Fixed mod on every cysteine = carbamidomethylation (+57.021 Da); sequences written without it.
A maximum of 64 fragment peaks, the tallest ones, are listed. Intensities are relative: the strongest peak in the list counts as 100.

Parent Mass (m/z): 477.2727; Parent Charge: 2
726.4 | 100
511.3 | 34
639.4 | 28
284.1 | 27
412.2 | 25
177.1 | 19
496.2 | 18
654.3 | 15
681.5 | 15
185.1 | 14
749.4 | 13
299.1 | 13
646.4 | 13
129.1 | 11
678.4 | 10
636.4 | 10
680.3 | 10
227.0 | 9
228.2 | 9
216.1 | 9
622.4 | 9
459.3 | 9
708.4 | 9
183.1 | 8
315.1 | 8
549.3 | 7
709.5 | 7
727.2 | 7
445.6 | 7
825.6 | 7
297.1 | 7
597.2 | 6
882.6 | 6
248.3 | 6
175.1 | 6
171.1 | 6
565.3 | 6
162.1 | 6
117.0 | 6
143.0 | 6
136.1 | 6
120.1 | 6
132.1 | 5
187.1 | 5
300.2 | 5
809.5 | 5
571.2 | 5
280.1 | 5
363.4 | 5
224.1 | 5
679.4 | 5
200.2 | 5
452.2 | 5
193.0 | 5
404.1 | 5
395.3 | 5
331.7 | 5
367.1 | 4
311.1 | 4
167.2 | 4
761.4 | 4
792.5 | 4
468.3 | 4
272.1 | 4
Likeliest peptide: AGVSQVLNR(+10.01) - confident
Elemental formula: C33[13C]6H70N10[15N]4O13; Precursor mass error: -2.2 ppm; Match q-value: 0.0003; Measured neutral mass: 952.531 Da
Peak identities:
- y1, 185.1
- y2, 299.1
- y3, 412.2
- y4, 511.3
- y5, 639.4
- y6, 726.4
- y7, 825.6
- y8, 882.6
- b2, 129.1
- b4, 315.1
- y1-H2O, 167.2
- y5-NH3, 622.4
- y6-H2O, 708.4
- b4-H2O, 297.1
- a3, 200.2
- parent-H2O 2+, 468.3

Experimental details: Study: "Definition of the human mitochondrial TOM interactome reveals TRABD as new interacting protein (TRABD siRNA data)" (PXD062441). The sample is from Homo sapiens. Conditions of this sample: strain: HEK293 Flp-In T-REx; material: whole cell lysate; medium: SILAC DMEM high glucose with 10% dialyzed FBS; time: 72 h after siRNA transfection; silac mix: TRABD siRNA versus non-targeting siRNA. Proteolysis was carried out with trypsin. Precursors were fragmented using HCD; instrument: Orbitrap Ascend. Fragment m/z values are accurate only to about 0.5.